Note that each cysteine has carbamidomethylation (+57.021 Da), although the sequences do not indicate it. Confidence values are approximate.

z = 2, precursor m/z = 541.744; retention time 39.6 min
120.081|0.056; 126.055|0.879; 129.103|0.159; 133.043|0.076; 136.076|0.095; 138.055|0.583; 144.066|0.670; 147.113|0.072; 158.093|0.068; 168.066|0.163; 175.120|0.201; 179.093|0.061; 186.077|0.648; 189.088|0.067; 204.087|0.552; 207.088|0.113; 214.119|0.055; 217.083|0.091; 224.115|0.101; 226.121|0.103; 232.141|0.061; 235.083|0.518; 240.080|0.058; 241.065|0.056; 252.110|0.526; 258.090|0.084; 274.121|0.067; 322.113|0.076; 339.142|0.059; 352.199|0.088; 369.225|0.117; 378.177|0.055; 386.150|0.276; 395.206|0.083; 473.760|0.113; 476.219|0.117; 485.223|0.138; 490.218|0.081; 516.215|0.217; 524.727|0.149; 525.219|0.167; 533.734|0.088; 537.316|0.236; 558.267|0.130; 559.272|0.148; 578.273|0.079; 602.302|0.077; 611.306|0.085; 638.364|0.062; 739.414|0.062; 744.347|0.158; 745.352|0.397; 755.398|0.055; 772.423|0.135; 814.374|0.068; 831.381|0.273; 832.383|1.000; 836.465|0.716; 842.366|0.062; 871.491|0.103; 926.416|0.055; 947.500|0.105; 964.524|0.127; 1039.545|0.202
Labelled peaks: immonium Y (136.076); y1-NH3 (158.093); y1 (175.120); a2 (224.115); y2 (232.141); b2-NH3 (235.083); b2 (252.110); b3-NH3 (322.113); b3 (339.142); y3-NH3 (378.177); y3 (395.206); b4 (525.219); y4 (558.267); y5 (744.347); y6 (831.381)
Assignment: NHSWYYGR
Confidence: 0.99
Could also be: none in contention
PTMs: none; Cleavages seen: 6 of 7; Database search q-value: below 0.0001; Organism: Bombyx mori

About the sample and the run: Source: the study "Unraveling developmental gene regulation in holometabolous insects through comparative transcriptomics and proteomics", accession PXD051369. Sample from Bombyx mori. Experimental condition: material: whole animal; time: pupa, day 3 post-pupation; stage: pupa. The protease used was trypsin. The mass spectrometer used was Orbitrap Exploris 480, with HCD as the fragmentation method.